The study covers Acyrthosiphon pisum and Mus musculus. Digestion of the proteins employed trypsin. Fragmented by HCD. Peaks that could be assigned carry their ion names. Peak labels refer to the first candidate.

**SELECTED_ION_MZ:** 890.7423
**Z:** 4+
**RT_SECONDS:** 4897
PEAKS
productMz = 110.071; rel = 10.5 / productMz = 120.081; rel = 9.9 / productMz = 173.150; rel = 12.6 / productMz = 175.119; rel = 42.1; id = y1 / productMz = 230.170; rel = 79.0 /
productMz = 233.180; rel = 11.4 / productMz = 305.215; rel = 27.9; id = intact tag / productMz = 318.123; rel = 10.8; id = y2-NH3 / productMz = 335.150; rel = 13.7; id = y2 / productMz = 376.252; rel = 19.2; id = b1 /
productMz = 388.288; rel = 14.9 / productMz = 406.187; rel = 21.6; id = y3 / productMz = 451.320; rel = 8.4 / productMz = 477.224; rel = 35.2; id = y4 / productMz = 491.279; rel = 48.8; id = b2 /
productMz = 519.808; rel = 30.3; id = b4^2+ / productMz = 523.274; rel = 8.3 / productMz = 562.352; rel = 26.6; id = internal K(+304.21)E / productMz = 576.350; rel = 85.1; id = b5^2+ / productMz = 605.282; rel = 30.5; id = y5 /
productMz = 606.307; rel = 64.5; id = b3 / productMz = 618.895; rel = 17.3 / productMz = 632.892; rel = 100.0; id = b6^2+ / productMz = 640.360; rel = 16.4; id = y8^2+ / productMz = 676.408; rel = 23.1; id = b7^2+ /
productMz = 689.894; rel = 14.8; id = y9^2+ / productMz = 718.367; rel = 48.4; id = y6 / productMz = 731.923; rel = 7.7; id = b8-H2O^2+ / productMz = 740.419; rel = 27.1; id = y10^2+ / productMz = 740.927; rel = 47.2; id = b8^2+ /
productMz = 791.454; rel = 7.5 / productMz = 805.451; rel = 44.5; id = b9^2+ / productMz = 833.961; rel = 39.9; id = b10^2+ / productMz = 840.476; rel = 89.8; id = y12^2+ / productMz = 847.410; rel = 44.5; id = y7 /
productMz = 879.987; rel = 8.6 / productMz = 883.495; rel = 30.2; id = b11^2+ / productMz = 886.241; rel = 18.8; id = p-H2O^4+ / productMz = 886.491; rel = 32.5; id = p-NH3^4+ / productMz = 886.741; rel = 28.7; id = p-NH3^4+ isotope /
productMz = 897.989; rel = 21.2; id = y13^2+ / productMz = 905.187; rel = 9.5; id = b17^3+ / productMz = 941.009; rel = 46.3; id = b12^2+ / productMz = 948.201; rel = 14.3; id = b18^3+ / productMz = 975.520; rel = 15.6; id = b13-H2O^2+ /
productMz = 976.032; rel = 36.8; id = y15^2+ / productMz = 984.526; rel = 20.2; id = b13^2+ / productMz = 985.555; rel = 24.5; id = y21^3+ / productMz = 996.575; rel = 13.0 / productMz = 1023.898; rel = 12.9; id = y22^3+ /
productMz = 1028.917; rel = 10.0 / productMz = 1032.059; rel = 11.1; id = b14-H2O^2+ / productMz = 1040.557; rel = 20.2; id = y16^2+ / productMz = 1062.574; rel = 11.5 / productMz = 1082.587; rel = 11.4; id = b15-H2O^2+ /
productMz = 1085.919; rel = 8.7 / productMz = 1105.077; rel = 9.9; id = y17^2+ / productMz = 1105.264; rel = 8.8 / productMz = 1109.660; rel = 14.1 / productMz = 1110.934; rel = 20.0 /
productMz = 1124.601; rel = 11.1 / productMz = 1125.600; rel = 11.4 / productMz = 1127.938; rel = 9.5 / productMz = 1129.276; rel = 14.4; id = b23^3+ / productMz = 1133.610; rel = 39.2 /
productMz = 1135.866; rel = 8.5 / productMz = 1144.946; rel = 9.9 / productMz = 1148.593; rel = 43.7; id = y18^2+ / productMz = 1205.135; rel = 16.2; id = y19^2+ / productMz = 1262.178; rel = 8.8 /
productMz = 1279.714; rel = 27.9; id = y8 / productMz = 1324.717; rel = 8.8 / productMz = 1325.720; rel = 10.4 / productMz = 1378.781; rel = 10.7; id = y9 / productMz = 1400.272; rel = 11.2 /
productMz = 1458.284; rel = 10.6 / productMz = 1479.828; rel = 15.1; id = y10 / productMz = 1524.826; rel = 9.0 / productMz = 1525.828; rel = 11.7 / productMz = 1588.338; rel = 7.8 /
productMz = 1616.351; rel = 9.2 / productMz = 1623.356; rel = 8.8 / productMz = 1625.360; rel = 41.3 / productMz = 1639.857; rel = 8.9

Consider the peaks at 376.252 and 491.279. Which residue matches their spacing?
Between the peaks lies a gap of 115.027, matching aspartate (D), for which the residue mass is 115.027.

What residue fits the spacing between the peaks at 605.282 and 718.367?
Gap of 113.085 observed, consistent with residue mass 113.084 for leucine or isoleucine (L/I).

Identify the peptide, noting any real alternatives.
#1 (+304.21)-ADDK(+304.21)LISEEGVDSLTVK(+304.21)ELQAAC(+57.02)R: near certain, 99%

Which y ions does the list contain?
y1, y2, y3, y4, y5, y6, y7, y8, y9, y10, y12, y13, y15, y16, y17, y18, y19, y21 and y22.

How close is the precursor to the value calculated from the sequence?
m/z (calc) = 890.7419; error = +0.4 ppm.